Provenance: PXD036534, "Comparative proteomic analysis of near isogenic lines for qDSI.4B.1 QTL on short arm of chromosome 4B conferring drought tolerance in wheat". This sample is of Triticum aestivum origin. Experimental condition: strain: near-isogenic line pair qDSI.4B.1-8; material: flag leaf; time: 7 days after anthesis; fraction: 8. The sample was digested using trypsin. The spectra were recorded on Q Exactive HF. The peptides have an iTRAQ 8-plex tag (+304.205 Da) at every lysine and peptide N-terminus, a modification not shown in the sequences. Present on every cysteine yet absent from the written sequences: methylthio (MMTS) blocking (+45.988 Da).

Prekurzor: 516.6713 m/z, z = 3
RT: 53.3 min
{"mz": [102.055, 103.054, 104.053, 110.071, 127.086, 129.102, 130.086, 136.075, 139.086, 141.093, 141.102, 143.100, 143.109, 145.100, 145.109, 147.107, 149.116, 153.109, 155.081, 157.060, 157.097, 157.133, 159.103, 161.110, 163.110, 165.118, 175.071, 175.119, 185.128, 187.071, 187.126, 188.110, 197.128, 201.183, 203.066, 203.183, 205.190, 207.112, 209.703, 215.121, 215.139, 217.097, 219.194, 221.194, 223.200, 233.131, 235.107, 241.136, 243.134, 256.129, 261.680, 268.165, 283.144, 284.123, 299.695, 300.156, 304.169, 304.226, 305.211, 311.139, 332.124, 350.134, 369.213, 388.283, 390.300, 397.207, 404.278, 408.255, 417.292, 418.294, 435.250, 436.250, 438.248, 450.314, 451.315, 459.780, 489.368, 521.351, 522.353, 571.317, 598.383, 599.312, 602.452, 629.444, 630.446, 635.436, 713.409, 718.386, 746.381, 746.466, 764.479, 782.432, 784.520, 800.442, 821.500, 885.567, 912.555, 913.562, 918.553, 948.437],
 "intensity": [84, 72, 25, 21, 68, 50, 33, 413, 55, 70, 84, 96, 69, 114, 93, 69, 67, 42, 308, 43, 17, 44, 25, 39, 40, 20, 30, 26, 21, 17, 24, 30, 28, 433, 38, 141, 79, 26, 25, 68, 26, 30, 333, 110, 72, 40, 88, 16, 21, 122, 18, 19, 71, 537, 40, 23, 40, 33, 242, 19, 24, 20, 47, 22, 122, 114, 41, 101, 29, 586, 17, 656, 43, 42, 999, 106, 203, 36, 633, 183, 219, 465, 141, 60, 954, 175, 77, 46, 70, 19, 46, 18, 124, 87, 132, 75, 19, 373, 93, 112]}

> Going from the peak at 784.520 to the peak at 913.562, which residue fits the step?
Observed 129.042, residue mass 129.043, matched to glutamate (E).

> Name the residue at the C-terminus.
K = lysine.

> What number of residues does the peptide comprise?
The peptide has 9 residues.

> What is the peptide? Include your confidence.
LVLPGELAK
Posterior probability: 99%

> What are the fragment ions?
- E immonium, 102.055
- y2²⁺, 261.680
- int. LPG, 268.165
- int. PGE, 284.123
- int. GEL, 300.156
- cleaved tag, 305.211
- a1, 390.300
- int. LPGE, 397.207
- b1, 418.294
- y1, 451.315
- y6²⁺, 459.780
- a2, 489.368
- y2, 522.353
- a3, 602.452
- b3, 630.446
- y3, 635.436
- y4-H2O, 746.466
- y4, 764.479
- b5, 784.520
- y5, 821.500
- a6, 885.567
- b6, 913.562
- y6, 918.553
Another precursor seems to contribute: MYFSDFK (3+), giving y2 598.383, b2 599.312, y3 713.409, b3 746.381, y4 800.442, b5 948.437